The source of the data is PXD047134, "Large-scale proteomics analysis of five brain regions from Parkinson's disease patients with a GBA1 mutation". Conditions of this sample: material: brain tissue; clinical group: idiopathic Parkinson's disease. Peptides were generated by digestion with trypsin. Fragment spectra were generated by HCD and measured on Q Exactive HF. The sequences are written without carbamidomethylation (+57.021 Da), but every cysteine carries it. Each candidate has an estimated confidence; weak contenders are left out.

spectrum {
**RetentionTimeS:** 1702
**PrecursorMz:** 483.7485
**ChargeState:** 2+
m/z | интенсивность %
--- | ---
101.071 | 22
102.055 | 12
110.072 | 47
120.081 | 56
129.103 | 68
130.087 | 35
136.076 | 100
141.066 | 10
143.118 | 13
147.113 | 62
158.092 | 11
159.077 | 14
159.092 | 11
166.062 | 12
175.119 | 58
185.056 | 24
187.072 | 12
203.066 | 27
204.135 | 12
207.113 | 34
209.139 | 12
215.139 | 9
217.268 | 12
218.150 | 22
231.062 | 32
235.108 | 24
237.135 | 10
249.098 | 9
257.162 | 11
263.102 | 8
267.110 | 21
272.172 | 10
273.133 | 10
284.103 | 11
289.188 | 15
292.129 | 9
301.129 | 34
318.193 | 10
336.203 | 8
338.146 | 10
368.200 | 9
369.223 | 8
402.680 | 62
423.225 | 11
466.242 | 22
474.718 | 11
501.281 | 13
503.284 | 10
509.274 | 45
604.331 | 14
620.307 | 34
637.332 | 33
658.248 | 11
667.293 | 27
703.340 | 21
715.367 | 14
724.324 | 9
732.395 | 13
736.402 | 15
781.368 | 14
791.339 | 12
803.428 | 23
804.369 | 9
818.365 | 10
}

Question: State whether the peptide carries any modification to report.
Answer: Modifications to report: none.

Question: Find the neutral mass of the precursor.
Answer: First m/z − 1.00728, then × 2: 965.482 Da.

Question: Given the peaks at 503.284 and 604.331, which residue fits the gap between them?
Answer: Taking the difference yields 101.047, in agreement with threonine (T), residue mass 101.048.

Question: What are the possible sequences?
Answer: YAQTQLDK (high)

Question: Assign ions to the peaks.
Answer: 136.076 = imm(Y) | 129.103 = y1-H2O | 147.113 = y1 | 130.087 = y1-NH3 | 207.113 = a2 | 235.108 = b2 | 803.428 = y7 | 101.071 = imm(Q) | 604.331 = y5 | 715.367 = y6-NH3 | 732.395 = y6 | 503.284 = y4

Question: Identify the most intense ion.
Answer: m/z 136.076 corresponds to imm(Y), i.e. the immonium ion of tyrosine.